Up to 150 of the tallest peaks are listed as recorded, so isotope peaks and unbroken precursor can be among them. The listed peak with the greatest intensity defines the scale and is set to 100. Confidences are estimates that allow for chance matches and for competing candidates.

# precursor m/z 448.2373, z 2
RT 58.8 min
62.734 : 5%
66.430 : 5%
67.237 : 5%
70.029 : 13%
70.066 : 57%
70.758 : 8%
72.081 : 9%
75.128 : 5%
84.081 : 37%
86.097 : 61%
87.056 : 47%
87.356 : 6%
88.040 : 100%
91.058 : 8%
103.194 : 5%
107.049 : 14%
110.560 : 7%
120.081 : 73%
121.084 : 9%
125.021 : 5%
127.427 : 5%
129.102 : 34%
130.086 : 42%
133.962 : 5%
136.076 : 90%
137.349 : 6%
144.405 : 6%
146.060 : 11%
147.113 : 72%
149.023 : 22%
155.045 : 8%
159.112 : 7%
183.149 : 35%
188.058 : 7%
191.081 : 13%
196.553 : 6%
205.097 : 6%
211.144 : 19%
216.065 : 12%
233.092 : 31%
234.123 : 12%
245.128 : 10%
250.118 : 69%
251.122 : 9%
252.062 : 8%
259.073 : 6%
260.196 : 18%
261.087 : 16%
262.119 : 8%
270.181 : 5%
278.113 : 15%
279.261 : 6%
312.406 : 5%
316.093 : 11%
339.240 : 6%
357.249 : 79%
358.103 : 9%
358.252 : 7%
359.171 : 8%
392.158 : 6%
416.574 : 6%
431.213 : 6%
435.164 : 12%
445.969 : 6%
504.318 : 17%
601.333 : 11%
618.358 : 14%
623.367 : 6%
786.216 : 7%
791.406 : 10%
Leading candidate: NYNFPIK [99%]
Mods: none
Precursor error: +0.1 ppm
Share of listed intensity explained: 67%
Bond coverage: 5 of 6
Organism: Sparus aurata
Marked peaks: imm(P) (70.07); imm(K-NH3) (84.08); imm(L/I) (86.10); a1 (87.06); imm(F) (120.08); imm(F) isotope (121.08); y1-H2O (129.10); y1-NH3 (130.09); imm(Y) (136.08); y1 (147.11); PI-CO internal (183.15); PI internal (211.14); NF-CO internal (234.12); FP internal (245.13); a2 (250.12); a2 isotope (251.12); y2 (260.20); b2-NH3 (261.09); NF internal (262.12); b2 (278.11); y3-H2O (339.24); y3 (357.25); y3 isotope (358.25); NFP internal (359.17); b3 (392.16); y4 (504.32); y5-NH3 (601.33); y5 (618.36)

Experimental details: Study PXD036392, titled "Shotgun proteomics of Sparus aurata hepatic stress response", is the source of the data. Sample: Sparus aurata. Sample conditions: material: liver; trial: overcrowding; time: 54 days. Proteins were cut into peptides with trypsin. Measured on Q Exactive.